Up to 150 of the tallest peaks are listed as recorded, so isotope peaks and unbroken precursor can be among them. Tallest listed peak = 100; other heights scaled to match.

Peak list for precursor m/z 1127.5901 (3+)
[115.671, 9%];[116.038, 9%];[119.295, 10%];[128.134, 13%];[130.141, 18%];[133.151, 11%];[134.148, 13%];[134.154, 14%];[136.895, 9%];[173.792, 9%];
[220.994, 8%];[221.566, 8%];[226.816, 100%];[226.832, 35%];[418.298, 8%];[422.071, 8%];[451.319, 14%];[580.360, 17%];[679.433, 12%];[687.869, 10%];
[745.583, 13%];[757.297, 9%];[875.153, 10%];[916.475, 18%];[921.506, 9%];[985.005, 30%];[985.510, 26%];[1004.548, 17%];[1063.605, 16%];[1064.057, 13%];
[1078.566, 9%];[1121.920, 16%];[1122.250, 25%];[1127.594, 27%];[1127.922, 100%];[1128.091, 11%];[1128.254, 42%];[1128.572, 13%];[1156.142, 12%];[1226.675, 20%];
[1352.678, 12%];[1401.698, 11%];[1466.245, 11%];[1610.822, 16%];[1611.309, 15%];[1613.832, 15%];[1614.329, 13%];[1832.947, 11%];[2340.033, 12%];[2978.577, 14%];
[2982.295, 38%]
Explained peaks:
451.319: y1 +K(+304.21)
580.360: y2 +E
679.433: y3 +V
1063.605: y7
1226.675: y8 +Y
1004.548: b6
687.869: b9^2+ +IEQ
916.475: b14^2+
985.005: b15^2+ +H
1121.920: precursor-NH3^3+
128.134: reporter ion
130.141: reporter ion
133.151: reporter ion
134.148: reporter ion
134.154: reporter ion
985.510: b15^2+ isotope
1122.250: precursor-NH3^3+ isotope
Rank 1: (+304.21)-MRPSLDIEQVATGEHWYGQQAVEK(+304.21) (high)
Calculated mass: 3379.7480 Da

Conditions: Enzymatic digestion was performed using trypsin. For these measurements the instrument was Orbitrap Fusion Lumos.